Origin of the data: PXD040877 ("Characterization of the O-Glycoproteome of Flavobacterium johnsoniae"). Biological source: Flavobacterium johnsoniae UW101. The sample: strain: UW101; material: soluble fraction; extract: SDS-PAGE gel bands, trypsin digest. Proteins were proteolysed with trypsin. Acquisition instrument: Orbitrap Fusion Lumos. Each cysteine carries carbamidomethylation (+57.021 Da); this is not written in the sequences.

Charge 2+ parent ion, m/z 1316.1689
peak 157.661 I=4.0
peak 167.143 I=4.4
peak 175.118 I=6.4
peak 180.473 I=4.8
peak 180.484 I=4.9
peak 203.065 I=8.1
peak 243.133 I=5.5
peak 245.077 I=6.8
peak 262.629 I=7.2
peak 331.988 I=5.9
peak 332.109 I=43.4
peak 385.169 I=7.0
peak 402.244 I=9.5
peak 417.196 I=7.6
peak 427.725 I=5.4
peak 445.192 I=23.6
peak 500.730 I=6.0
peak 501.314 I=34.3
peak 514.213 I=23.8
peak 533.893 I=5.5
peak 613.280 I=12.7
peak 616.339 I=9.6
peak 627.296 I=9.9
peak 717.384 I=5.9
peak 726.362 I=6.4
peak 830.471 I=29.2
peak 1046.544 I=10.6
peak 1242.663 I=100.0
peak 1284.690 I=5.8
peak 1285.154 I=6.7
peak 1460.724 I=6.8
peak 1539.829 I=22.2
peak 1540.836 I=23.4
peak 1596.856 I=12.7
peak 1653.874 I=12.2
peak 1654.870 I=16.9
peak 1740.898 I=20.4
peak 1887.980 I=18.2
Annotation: 175.118 y1 +R, 402.244 y3 +LN, 501.314 y4 +V, 616.339 y5 +D, 717.384 y6 +T, 830.471 y7 +L, 1046.544 y9 +TD, 1242.663 y11 +PV, 1539.829 y14 +PSI, 1596.856 y15 +G, 1653.874 y16 +G, 1740.898 y17 +S, 1887.980 y18 +F, 203.065 b2 +SD, 332.109 b3 +E, 445.192 b4 +I, 613.280 b6-H2O, 726.362 b7-H2O, 417.196 a4, 243.133 int. EI, 245.077 int. DE, 1540.836 y14 13C, 1654.870 y16 13C
First choice: SDEIVSIFSGGPSIPVTDLTDVLNR 0.99
Mods: none; Formula: C115H187N29O41; Calculated monoisotopic mass: 2630.3439 Da; Mass error: -7.9 ppm; Intensity explained: 80%; Bond coverage: 16 of 24; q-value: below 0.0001; Order not fixed by the main ion series: S1-D2, V5-I7, P12-I14, P15-V16, T17-D18, L23-N24